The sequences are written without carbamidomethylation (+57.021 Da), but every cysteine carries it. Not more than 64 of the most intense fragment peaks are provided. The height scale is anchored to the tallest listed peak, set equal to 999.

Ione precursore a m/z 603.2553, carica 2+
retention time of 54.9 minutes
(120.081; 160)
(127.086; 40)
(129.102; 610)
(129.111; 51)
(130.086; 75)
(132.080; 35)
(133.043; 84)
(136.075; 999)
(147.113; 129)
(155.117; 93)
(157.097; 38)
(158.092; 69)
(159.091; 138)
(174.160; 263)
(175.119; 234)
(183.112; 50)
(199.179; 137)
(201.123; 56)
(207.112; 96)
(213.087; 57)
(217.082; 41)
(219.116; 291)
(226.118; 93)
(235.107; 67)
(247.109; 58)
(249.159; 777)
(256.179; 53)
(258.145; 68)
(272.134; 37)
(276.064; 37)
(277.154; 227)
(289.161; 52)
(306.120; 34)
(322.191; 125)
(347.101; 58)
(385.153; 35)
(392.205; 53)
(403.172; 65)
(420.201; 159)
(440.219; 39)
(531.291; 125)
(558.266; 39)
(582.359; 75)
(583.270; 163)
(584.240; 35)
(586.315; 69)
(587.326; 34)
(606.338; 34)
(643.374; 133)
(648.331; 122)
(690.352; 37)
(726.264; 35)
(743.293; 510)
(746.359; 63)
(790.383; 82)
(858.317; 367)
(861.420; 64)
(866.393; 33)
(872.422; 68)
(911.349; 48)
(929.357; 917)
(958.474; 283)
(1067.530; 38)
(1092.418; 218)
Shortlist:
- LYADCYMNR (prob. 99%)
Calculated monoisotopic mass: 1204.5005 Da; Precursor error: -3.7 ppm; Explained intensity: 56%; Cleavages seen: 8 of 8; Protein: Delta(24)-sterol reductase (DHCR24, Q15392); Measured neutral mass: 1204.496 Da; Specificity: one end was not made by the enzyme
Fragment assignments: 175.119 y1 +R | 289.161 y2 +N | 420.201 y3 +M | 583.270 y4 +Y | 743.293 y5 +C | 858.317 y6 +D | 929.357 y7 +A | 1092.418 y8 +Y | 277.154 b2 +LY | 158.092 y1-17 | 272.134 y2-17 | 403.172 y3-17 | 726.264 y5-17 | 911.349 y7-18 | 249.159 a2 | 207.112 YA-28 internal | 235.107 YA internal | 276.064 DC internal | 347.101 ADC internal | 133.043 Imm-C(cam) | 136.075 Imm-Y

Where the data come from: The origin of the sample is Homo sapiens. Sample details: strain: HEK 293 Jump In T-REx; material: cells; genotype: overexpression of strep-HA-tagged SLC15A3; treatment: doxycycline induction; dose: 1 µg/mL doxycycline; time: 24 h induction; medium: high-glucose DMEM with 10% FBS; extract: StrepTactin affinity purification. enzyme=trypsin. Fragment spectra were generated by HCD and measured on Q Exactive.